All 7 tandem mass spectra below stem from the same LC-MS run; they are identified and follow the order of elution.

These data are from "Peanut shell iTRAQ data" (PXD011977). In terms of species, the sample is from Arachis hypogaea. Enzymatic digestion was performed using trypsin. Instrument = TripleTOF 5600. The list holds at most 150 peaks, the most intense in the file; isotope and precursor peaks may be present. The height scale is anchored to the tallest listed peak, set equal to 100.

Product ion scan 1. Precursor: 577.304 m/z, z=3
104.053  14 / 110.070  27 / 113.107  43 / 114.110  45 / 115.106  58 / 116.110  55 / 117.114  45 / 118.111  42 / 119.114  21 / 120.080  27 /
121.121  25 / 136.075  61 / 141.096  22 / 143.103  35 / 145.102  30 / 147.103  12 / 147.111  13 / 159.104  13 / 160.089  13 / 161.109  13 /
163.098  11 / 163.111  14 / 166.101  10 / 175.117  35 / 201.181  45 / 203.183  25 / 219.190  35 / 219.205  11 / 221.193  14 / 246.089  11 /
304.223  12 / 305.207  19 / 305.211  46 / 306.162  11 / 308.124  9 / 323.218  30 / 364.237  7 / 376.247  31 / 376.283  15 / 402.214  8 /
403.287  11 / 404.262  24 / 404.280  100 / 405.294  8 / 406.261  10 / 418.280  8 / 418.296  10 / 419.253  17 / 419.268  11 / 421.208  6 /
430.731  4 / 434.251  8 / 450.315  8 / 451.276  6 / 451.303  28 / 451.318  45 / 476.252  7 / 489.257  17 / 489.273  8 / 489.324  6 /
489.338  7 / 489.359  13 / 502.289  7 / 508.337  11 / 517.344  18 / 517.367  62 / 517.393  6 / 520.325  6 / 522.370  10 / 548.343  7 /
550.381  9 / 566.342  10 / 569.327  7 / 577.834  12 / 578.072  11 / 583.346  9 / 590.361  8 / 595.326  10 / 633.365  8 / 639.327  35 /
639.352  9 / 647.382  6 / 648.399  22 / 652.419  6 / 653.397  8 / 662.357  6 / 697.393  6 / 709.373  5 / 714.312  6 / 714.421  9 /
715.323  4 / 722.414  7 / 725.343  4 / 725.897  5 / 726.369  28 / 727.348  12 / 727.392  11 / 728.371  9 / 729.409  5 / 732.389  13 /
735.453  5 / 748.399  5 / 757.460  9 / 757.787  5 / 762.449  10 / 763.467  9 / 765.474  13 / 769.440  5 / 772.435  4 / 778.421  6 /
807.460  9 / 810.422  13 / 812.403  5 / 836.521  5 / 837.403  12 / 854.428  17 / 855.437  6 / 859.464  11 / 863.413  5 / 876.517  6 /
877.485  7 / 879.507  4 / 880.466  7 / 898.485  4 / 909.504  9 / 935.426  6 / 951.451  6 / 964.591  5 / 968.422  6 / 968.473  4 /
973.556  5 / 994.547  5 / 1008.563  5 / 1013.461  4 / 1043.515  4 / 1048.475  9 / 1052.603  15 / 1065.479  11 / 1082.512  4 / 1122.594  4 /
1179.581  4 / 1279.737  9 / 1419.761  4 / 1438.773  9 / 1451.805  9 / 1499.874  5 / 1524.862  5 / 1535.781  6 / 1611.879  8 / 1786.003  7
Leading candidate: [iTRAQ8plex]-VIMNNQSGYLMR
Certainty: very high, 99%
Could also be: nothing close
Formula: C67[13C]7H124N21[15N]O21S2
Bond coverage: 9 of 11
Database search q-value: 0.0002
Fragment assignments: 104.053 is imm M; 113.107 is reporter ion; 114.110 is reporter ion; 115.106 is reporter ion; 116.110 is reporter ion; 117.114 is reporter ion; 118.111 is reporter ion; 119.114 is reporter ion; 121.121 is reporter ion; 136.075 is imm Y; 175.117 is y1; 305.211 is tag ion; 306.162 is y2; 308.124 is internal SGY; 376.283 is a1; 402.214 is y3-NH3; 404.280 is b1; 421.208 is internal SGYL; 517.367 is b2; 639.327 is y5; 648.399 is b3; 726.369 is y6; 762.449 is b4; 837.403 is y7-NH3; 854.428 is y7; 855.437 is y7 iso1; 859.464 is b5-NH3; 951.451 is y8-NH3; 968.473 is y8; 1065.479 is y9-NH3; 1082.512 is y9

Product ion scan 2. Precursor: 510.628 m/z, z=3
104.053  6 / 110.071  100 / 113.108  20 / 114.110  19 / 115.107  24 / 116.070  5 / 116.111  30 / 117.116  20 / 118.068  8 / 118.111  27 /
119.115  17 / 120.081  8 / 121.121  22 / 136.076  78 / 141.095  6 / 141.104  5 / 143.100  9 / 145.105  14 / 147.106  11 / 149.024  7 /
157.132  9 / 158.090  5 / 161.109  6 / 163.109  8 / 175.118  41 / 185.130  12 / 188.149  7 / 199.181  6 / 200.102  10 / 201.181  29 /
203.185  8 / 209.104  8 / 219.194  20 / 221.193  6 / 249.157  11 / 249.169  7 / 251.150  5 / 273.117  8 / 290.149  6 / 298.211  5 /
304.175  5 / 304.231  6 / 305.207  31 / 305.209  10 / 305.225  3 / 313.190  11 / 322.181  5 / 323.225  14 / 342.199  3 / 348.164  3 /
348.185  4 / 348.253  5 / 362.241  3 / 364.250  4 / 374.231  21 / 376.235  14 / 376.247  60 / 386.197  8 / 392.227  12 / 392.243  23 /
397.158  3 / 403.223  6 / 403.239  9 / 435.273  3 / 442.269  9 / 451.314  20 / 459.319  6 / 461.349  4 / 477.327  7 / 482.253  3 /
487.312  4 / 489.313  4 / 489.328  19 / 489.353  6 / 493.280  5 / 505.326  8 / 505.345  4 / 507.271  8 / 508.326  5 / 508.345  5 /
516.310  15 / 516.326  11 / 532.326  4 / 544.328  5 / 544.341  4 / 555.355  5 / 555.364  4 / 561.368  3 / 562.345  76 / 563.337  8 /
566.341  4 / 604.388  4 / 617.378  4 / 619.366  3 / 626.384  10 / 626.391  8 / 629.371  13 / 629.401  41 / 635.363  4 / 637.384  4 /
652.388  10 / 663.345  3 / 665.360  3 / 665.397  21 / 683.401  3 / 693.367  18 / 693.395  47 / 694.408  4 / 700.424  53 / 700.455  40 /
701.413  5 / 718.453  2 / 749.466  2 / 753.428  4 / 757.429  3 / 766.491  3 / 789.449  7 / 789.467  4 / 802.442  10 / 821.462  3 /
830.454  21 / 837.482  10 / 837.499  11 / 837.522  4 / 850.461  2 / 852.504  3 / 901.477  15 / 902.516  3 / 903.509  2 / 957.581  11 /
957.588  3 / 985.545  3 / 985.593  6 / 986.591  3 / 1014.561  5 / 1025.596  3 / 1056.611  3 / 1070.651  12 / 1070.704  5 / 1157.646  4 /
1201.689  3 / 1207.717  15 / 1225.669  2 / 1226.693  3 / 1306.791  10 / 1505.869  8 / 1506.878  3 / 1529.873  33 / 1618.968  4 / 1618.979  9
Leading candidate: [iTRAQ8plex]-SIGMHALLLDR
Certainty: very high, 99%
Could also be: nothing close
Formula: C60[13C]7H116N19[15N]O18S
Bond coverage: 10 of 10
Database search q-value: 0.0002
Fragment assignments: 104.053 is imm M; 110.071 is imm H; 113.108 is reporter ion; 114.110 is reporter ion; 115.107 is reporter ion; 116.111 is reporter ion; 117.116 is reporter ion; 118.111 is reporter ion; 119.115 is reporter ion; 121.121 is reporter ion; 158.090 is y1-NH3; 175.118 is y1; 273.117 is y2-NH3; 290.149 is y2; 298.211 is internal ALL; 305.209 is tag ion; 342.199 is internal LLD; 364.250 is a1; 386.197 is y3-NH3; 392.243 is b1; 403.223 is y3; 477.327 is a2; 487.312 is b2-H2O; 505.326 is b2; 516.310 is y4; 544.341 is b3-H2O; 562.345 is b3; 629.401 is y5; 665.397 is a4; 683.401 is y6-NH3; 693.395 is b4; 700.424 is y6; 830.454 is b5; 837.499 is y7; 901.477 is b6; 1014.561 is b7; 1529.873 is prec

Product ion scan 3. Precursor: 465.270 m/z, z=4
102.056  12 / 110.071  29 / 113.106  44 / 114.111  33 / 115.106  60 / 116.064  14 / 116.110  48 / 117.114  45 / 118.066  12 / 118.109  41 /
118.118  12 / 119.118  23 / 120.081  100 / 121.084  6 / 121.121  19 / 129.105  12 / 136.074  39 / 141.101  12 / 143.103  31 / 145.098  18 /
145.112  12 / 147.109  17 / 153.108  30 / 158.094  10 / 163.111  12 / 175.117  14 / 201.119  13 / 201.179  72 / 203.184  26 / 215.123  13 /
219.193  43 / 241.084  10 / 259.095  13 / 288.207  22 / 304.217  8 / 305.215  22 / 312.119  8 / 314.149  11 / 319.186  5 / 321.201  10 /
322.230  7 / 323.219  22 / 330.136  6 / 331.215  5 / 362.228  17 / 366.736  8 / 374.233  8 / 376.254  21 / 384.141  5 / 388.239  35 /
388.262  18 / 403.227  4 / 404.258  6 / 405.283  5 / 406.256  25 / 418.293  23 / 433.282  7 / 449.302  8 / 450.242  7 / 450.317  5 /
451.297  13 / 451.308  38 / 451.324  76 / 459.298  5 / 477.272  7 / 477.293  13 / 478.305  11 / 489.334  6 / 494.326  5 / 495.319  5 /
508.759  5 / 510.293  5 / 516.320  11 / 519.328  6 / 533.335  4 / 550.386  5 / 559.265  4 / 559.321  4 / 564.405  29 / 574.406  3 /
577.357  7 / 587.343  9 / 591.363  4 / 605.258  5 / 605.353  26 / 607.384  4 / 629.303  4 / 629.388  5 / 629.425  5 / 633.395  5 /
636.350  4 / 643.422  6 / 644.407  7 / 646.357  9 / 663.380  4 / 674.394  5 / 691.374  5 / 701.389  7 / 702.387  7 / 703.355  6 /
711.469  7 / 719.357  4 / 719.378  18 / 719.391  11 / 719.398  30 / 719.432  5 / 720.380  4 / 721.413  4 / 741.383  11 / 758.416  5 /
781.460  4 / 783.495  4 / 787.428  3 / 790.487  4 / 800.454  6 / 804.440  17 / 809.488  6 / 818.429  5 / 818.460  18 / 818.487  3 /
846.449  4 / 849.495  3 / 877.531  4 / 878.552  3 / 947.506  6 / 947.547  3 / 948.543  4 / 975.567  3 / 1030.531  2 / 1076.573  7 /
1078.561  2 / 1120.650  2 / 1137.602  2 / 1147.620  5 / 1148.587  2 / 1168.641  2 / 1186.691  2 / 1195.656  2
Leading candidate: [iTRAQ8plex]-TAQNVEEAFIK[iTRAQ8plex]
Certainty: very high, 99%
Could also be: nothing close
Formula: C69[13C]14H136N20[15N]2O25
Bond coverage: 10 of 10
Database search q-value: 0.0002
Fragment assignments: 102.056 is imm E; 113.106 is reporter ion; 114.111 is reporter ion; 115.106 is reporter ion; 116.110 is reporter ion; 117.114 is reporter ion; 118.109 is reporter ion; 118.118 is reporter ion; 119.118 is reporter ion; 121.121 is reporter ion; 406.256 is b1; 449.302 is a2; 451.324 is y1; 477.293 is b2; 564.405 is y2; 577.357 is a3; 587.343 is b3-H2O; 605.353 is b3; 691.374 is y9^2; 701.389 is b4-H2O; 711.469 is y3; 719.398 is b4; 800.454 is b5-H2O; 818.460 is b5; 947.506 is b6; 1076.573 is b7

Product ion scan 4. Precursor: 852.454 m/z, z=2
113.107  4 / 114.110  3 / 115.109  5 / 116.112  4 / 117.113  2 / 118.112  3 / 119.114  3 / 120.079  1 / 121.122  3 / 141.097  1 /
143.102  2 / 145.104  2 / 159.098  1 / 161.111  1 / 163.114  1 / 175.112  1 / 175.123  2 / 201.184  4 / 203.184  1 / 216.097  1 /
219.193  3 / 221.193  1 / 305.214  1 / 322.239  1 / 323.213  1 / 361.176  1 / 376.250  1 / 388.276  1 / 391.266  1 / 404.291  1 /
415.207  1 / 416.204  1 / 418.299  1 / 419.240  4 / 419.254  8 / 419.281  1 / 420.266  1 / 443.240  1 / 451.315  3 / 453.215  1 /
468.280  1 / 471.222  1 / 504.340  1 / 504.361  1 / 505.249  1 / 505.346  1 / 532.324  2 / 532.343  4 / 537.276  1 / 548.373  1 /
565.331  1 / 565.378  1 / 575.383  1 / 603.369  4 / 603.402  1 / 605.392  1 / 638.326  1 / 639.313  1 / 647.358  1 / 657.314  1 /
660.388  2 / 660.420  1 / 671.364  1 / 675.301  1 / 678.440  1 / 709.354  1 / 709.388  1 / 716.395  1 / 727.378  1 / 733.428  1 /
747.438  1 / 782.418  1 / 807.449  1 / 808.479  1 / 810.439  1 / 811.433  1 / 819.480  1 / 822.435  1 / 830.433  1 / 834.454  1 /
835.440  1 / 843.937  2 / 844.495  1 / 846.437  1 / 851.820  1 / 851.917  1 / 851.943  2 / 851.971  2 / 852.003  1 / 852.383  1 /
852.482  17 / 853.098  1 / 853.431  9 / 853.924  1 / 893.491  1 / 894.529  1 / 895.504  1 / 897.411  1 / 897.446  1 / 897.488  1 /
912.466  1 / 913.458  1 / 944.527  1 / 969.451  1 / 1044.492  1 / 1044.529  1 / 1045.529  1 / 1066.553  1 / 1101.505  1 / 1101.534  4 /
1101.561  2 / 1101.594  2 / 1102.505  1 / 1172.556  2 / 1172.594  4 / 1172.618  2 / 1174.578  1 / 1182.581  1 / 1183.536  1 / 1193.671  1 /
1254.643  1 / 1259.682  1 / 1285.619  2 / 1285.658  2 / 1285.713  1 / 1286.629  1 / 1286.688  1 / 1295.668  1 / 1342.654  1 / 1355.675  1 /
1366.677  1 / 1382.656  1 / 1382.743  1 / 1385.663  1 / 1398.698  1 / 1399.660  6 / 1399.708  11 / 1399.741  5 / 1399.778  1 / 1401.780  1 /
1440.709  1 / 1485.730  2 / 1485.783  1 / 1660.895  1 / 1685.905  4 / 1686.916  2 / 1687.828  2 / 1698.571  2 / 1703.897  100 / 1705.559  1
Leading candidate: [iTRAQ8plex]-NLAGFSTATSQFR
Certainty: very high, 99%
Could also be: nothing close
Formula: C68[13C]7H118N21[15N]O23
Bond coverage: 10 of 12
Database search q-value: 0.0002
Fragment assignments: 113.107 is reporter ion; 114.110 is reporter ion; 115.109 is reporter ion; 116.112 is reporter ion; 117.113 is reporter ion; 118.112 is reporter ion; 119.114 is reporter ion; 121.122 is reporter ion; 305.214 is tag ion; 391.266 is a1; 419.254 is b1; 504.340 is a2; 532.343 is b2; 537.276 is y4; 575.383 is a3; 603.369 is b3; 638.326 is y5; 660.388 is b4; 709.354 is y6; 807.449 is b5; 843.937 is prec-NH3^2; 897.446 is y8; 1044.492 is y9; 1101.534 is y10; 1172.556 is y11; 1254.643 is b10; 1285.658 is y12; 1382.743 is b11; 1703.897 is prec

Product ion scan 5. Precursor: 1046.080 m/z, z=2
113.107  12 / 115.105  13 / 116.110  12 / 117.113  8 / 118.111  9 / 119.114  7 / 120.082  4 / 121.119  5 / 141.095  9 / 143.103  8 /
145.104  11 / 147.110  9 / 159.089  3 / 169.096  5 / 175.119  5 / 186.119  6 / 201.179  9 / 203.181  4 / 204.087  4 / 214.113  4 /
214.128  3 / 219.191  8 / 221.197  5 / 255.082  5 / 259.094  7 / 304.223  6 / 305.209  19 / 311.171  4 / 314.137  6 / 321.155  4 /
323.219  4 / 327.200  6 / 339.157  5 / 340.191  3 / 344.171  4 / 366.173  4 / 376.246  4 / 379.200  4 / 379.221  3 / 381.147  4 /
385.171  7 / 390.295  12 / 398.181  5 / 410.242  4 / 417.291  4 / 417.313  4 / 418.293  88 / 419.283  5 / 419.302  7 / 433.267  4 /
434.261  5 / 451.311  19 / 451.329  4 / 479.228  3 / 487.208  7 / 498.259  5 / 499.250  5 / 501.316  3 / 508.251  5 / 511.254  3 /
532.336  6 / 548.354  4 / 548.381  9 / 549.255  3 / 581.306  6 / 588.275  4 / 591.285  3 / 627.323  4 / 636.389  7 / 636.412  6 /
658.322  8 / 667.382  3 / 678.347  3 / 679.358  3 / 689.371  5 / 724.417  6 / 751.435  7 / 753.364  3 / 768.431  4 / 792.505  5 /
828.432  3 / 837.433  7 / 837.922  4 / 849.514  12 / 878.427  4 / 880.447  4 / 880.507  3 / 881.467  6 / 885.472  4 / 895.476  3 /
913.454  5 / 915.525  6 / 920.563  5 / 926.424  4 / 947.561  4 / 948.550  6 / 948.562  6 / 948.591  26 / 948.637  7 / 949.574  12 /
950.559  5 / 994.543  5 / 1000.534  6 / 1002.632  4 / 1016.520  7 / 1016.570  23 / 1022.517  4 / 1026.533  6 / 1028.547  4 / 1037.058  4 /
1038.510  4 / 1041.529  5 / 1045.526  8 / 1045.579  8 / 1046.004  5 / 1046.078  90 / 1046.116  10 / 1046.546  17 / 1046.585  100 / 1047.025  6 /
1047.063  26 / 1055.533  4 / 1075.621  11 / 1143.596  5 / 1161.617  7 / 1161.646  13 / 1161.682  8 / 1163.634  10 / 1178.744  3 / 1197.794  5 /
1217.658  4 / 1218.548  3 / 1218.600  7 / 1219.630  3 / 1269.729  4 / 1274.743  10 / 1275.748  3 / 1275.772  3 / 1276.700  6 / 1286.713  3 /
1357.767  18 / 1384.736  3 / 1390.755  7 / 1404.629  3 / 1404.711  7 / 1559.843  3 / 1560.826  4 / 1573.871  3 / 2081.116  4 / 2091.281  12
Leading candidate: [iTRAQ8plex]-LPGENLFPLQAVEFGR
Certainty: high, 90%
Could also be: nothing close
Formula: C90[13C]7H151N24[15N]O26
Bond coverage: 8 of 15
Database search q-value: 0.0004
Fragment assignments: 113.107 is reporter ion; 115.105 is reporter ion; 116.110 is reporter ion; 117.113 is reporter ion; 118.111 is reporter ion; 119.114 is reporter ion; 121.119 is reporter ion; 175.119 is y1; 214.128 is y2-H2O; 390.295 is a1; 410.242 is internal PLQA; 418.293 is b1; 508.251 is y4; 511.254 is internal PGENL; 658.322 is internal PGENLF; 678.347 is y6; 828.432 is y15-H2O^2; 837.433 is y15^2; 1016.570 is y9; 1037.058 is prec-H2O^2; 1046.078 is prec^2; 1046.585 is prec^2 iso1; 1075.621 is b7; 1163.634 is y10; 1276.700 is y11; 1390.755 is y12

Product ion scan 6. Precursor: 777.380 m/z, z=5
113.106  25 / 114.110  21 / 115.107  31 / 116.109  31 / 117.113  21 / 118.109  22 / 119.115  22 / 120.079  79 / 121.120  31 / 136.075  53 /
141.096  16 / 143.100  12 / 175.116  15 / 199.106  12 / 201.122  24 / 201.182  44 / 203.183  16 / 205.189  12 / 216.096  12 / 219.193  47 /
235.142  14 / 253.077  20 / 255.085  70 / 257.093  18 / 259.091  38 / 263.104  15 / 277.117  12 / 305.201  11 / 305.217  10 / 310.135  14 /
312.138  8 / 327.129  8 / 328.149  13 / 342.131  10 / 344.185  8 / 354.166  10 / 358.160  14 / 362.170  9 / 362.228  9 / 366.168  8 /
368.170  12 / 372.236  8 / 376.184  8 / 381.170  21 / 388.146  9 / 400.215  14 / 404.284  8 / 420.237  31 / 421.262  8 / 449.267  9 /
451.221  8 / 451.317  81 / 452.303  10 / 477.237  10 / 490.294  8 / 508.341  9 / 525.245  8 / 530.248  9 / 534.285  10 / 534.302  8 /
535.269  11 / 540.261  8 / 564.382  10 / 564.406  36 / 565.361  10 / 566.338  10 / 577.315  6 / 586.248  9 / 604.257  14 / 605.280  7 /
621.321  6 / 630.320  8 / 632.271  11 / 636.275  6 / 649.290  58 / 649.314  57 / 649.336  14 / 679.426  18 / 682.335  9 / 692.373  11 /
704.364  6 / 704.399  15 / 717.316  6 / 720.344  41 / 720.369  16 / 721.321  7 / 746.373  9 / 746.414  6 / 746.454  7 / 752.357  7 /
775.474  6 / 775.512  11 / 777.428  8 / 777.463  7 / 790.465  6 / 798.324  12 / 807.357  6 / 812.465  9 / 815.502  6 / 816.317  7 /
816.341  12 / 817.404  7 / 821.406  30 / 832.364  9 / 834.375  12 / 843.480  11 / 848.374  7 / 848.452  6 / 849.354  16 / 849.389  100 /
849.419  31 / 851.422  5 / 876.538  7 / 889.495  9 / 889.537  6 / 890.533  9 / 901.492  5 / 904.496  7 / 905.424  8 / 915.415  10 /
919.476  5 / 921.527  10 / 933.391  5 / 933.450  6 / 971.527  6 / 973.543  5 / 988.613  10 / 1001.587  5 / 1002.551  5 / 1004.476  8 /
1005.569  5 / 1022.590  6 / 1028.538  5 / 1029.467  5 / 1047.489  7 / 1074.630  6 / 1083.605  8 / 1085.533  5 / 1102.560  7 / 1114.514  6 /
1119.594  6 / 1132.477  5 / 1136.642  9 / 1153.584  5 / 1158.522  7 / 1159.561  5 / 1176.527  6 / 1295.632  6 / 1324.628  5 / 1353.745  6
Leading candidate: [iTRAQ8plex]-DNDAEPTEFEETVAQYVFDLENTNQDLK[iTRAQ8plex]
Certainty: high, 90%
Could also be: nothing close
Formula: C155[13C]14H256N40[15N]2O62
Bond coverage: 13 of 27
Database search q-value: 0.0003
Fragment assignments: 113.106 is reporter ion; 114.110 is reporter ion; 115.107 is reporter ion; 116.109 is reporter ion; 117.113 is reporter ion; 118.109 is reporter ion; 119.115 is reporter ion; 121.120 is reporter ion; 136.075 is imm Y; 328.149 is internal EPT; 358.160 is internal DLE; 362.170 is internal VFD; 376.184 is internal FDL; 400.215 is internal TVAQ; 420.237 is b1; 451.317 is y1; 534.285 is b2; 564.406 is y2; 604.257 is internal PTEFE; 621.321 is a3; 632.271 is b3-NH3; 649.314 is b3; 679.426 is y3; 720.344 is b4; 790.465 is y4-NH3; 832.364 is b5-NH3; 849.389 is b5; 904.496 is y5-NH3; 921.527 is y5; 1005.569 is y6-NH3; 1022.590 is y6; 1029.467 is b7-H2O; 1047.489 is b7; 1119.594 is y7-NH3; 1136.642 is y7; 1158.522 is b8-H2O; 1176.527 is b8

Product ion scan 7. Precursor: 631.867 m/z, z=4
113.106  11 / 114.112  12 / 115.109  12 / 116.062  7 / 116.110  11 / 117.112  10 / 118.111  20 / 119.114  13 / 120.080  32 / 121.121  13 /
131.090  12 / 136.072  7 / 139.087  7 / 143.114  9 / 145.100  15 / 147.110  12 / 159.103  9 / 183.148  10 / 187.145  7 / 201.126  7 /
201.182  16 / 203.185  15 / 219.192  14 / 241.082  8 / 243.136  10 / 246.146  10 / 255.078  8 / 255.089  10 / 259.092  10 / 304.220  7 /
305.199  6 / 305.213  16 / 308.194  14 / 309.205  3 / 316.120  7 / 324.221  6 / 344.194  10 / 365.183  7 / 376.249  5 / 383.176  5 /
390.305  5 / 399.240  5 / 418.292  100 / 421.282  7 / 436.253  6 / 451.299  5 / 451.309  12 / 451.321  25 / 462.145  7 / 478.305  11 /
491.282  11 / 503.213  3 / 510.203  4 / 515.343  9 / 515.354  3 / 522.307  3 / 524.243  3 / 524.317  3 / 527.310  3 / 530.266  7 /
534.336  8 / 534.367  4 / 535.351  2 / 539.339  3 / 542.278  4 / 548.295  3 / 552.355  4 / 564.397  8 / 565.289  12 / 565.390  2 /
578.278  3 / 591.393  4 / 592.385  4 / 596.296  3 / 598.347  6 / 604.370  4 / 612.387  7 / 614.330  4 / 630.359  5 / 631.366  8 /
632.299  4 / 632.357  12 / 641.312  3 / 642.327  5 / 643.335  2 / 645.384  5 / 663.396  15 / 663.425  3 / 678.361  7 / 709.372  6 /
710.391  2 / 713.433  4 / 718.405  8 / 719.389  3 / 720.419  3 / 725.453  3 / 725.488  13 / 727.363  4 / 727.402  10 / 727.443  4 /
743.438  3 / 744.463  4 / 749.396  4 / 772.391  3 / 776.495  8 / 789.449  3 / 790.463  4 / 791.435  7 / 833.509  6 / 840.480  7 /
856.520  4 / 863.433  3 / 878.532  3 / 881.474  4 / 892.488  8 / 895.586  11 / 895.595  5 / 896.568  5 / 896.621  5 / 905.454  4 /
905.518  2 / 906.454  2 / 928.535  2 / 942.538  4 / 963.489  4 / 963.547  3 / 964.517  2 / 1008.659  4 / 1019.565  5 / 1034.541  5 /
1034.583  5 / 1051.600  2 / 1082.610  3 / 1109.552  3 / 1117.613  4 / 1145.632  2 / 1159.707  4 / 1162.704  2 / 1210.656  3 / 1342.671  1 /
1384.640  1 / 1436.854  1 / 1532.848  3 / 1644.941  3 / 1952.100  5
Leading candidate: [iTRAQ8plex]-IPPIIGLLEEGFTIEM[Oxidation]K[iTRAQ8plex]
Certainty: very high, 99%
Could also be: nothing close
Formula: C103[13C]14H194N24[15N]2O32S
Bond coverage: 11 of 16
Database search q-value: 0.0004
Fragment assignments: 113.106 is reporter ion; 114.112 is reporter ion; 115.109 is reporter ion; 116.110 is reporter ion; 117.112 is reporter ion; 118.111 is reporter ion; 119.114 is reporter ion; 121.121 is reporter ion; 305.213 is tag ion; 390.305 is a1; 418.292 is b1; 421.282 is internal PPII; 451.321 is y1; 478.305 is internal PPIIG; 515.343 is b2; 598.347 is y2; 663.396 is y3-CH4SO; 709.372 is y3-H2O; 725.488 is b4; 727.402 is y3; 840.480 is y4; 895.595 is b6; 1008.659 is b7; 1145.632 is y7; 1210.656 is y8-CH4SO; 1436.854 is b11